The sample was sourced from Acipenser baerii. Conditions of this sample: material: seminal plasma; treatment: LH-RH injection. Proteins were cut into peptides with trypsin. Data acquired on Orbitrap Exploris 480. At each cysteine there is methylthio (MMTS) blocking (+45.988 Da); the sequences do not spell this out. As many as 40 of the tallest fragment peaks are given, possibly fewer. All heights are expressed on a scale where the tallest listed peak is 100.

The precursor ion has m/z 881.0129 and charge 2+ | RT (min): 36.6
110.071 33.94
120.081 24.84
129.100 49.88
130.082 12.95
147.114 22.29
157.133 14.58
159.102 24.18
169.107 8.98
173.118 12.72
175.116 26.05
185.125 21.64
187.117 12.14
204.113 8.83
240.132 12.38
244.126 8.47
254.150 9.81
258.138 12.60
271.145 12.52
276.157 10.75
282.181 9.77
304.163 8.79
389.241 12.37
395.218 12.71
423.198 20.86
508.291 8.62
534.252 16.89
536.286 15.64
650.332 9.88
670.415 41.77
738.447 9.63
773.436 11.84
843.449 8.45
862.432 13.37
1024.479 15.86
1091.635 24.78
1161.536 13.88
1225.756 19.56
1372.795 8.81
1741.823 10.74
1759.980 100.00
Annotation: y1 +K 147.114; y2 +E 276.157; y3 +L 389.241; y6 +PAL 670.415; y11 1225.756; y13 2+ +HI 738.447; b4 423.198; b5 +I 536.286; b6 +N 650.332; b10 1091.635; b13 +PAL 1372.795; b8-NH3 862.432; a5 508.291; int PAL 282.181; imm(H) 110.071
Putative peptide: AVDHINKTIVPALLEK, probability 0.99
Modified residues: none; Formula: C80H137N21O23; Calculated monoisotopic mass: 1760.0196 Da; Precursor error: -4.8 ppm; Cleavages seen: 8 of 15; Source protein: phosphopyruvate hydratase (A4ZDY5); Location: 65-80; Observed mass: 1760.011 Da; Residues whose order the peaks leave open: A1-D3, K7-V10, P11-L13